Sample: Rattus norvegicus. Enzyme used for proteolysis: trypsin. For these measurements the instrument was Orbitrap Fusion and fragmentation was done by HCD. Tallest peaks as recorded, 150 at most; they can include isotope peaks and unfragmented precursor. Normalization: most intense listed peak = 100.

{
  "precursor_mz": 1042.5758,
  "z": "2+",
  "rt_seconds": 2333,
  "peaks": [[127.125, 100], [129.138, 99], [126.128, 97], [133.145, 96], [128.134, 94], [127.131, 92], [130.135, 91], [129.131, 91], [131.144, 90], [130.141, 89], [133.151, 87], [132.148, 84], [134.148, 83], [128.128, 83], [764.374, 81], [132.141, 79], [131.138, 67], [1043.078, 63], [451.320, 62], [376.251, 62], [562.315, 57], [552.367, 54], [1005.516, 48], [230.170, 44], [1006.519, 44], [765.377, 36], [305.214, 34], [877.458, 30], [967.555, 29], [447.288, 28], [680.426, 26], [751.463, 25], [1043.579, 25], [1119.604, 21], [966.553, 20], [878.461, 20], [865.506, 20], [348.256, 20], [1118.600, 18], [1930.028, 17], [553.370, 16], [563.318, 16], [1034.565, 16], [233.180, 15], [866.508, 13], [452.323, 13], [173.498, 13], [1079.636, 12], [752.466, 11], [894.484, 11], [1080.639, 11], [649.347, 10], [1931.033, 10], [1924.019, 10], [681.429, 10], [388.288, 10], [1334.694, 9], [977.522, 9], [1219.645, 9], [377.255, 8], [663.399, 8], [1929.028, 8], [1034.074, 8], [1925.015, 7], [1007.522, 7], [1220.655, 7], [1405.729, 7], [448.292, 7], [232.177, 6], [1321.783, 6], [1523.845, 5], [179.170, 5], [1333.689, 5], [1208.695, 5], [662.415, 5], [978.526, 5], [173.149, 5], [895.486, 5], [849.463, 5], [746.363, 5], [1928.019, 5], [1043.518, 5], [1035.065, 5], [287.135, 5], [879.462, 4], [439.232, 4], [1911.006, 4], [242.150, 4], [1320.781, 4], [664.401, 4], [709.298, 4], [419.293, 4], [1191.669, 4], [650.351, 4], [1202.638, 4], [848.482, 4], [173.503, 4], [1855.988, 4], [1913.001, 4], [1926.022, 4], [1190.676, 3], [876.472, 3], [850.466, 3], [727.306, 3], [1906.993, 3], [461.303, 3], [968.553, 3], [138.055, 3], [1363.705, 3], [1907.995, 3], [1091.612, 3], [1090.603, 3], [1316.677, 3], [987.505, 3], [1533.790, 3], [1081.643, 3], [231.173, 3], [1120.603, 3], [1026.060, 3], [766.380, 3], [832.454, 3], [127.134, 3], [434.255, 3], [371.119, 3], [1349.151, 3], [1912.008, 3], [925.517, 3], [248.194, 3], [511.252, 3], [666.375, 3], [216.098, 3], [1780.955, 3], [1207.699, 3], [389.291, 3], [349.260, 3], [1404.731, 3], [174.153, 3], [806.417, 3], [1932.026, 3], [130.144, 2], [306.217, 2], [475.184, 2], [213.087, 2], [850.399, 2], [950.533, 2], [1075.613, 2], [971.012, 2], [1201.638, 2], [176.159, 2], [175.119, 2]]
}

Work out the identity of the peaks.
  451.320 y1 +K(tmtpro)
  552.367 y2 +T
  680.426 y3 +Q
  751.463 y4 +A
  865.506 y5 +N
  966.553 y6 +T
  1079.636 y7 +I
  1207.699 y8 +Q
  1320.781 y9 +L
  376.251 b1 +(tmtpro)-A
  447.288 b2 +A
  562.315 b3 +D
  649.347 b4 +S
  764.374 b5 +D
  877.458 b6 +L
  1005.516 b7 +Q
  1118.600 b8 +I
  1219.645 b9 +T
  1333.689 b10 +N
  1404.731 b11 +A
  662.415 y3-H2O
  663.399 y3-NH3
  848.482 y5-NH3
  1190.676 y8-NH3
  746.363 b5-H2O
  987.505 b7-H2O
  1201.638 b9-H2O
  348.256 a1
  419.293 a2
  849.463 a6
  977.522 a7
  1090.603 a8
  216.098 internal-TN
  242.150 internal-LQ
  287.135 internal-TNA
  305.214 tag ion
  126.128 reporter ion
  127.125 reporter ion
  127.131 reporter ion
  127.134 reporter ion
  128.128 reporter ion
  128.134 reporter ion
  129.131 reporter ion
  129.138 reporter ion
  130.135 reporter ion
  130.141 reporter ion
  130.144 reporter ion
  131.138 reporter ion
  131.144 reporter ion
  132.141 reporter ion
  132.148 reporter ion
  133.145 reporter ion
  133.151 reporter ion
  134.148 reporter ion
  306.217 tag ion isotope
  349.260 a1 isotope
  377.255 b1 isotope
  448.292 b2 isotope
  452.323 y1 isotope
  553.370 y2 isotope
  563.318 b3 isotope
  650.351 b4 isotope
  664.401 y3-NH3 isotope
  681.429 y3 isotope
  752.466 y4 isotope
  765.377 b5 isotope
  766.380 b5 2nd isotope
  850.466 a6 isotope
  866.508 y5 isotope
  878.461 b6 isotope
  879.462 b6 2nd isotope
  978.526 a7 isotope
  1006.519 b7 isotope
  1007.522 b7 2nd isotope
  1080.639 y7 isotope
  1081.643 y7 2nd isotope
  1091.612 a8 isotope
  1119.604 b8 isotope
  1120.603 b8 2nd isotope
  1191.669 y8-NH3 isotope
  1220.655 b9 isotope
  1321.783 y9 isotope

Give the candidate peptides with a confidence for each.
- (tmtpro)-AADSDLQITNAQTK(tmtpro) | 0.99

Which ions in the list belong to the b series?
b1, b2, b3, b4, b5, b6, b7, b8, b9, b10 and b11.